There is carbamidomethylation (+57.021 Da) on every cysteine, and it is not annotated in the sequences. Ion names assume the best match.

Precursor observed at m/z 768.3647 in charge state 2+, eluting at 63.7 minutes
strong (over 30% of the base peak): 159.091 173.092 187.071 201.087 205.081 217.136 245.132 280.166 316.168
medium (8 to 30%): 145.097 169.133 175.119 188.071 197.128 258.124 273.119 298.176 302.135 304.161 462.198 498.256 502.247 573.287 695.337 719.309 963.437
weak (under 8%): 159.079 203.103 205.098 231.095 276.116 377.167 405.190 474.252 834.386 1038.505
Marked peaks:
205.08: y2
276.12: y3
377.17: y4
573.29: y6
245.13: b2
316.17: b3
502.25: b4
963.44: b9
187.07: y2-H2O
217.14: a2
474.25: a4
145.10: TA-CO internal
169.13: PV-CO internal
173.09: TA internal
197.13: PV internal
201.09: AE internal
205.10: FG internal
258.12: AW internal
280.17: PVT-H2O internal
298.18: PVT internal
302.14: TAE internal
405.19: AWF internal
498.26: PVTAE internal
159.09: Imm-W
Peptide matches:
#1 MIAWFGGAEPVTAEG (99%)
Chemical formula: C70H102N16O21S | Theoretical neutral mass: 1534.7126 Da | Precursor mass error: +1.5 ppm | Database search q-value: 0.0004 | Species: Caulobacter vibrioides | Order taken from the database: M1-I2, F5-E9, P10-V11, E14-G15

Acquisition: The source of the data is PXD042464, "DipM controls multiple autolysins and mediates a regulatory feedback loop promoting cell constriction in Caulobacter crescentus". Sample species: Caulobacter vibrioides. Conditions of this sample: strain: NA1000 derivative; material: cells; extract: anti-FLAG co-immunoprecipitation after formaldehyde crosslinking. Enzyme used for proteolysis: trypsin. Acquisition details: instrument Q Exactive Plus, fragmentation HCD.